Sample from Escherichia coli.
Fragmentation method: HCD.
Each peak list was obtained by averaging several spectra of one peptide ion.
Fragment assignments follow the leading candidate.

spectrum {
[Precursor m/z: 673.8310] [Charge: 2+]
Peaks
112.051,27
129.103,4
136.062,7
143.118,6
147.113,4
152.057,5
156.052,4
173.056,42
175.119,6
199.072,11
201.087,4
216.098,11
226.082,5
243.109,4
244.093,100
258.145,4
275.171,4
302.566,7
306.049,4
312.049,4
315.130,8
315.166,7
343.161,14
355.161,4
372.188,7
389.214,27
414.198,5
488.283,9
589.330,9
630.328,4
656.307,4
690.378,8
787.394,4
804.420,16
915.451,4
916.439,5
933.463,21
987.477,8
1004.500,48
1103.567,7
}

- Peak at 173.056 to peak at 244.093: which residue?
  A difference of 71.037 is observed; it matches alanine (A), residue mass 71.037.

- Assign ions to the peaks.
  147.11: y1; 275.17: y2; 389.21: y3; 488.28: y4; 589.33: y5; 690.38: y6; 804.42: y7; 933.46: y8; 1004.50: y9; 1103.57: y10; 173.06: b2; 244.09: b3; 343.16: b4; 414.20: b5; 129.10: y1-H2O; 258.15: y2-NH3; 372.19: y3-NH3; 787.39: y7-NH3; 915.45: y8-H2O; 916.44: y8-NH3; 987.48: y9-NH3; 226.08: b3-H2O; 216.10: a3; 315.17: a4; 201.09: int AE; 243.11: int NQ; 315.13: int AEN

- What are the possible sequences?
  DGAVAENTTVNQK (near certain, 99%)

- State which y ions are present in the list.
  y1, y2, y3, y4, y5, y6, y7, y8, y9 and y10.

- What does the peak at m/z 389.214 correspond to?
  The ion observed at m/z 389.214 is y3. It represents the last 3 residues (NQK), charge 1+.

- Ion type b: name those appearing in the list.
  b2, b3, b4 and b5.

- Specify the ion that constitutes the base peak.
  It is b3 at m/z 244.093: the first 3 residues (DGA), charge 1+.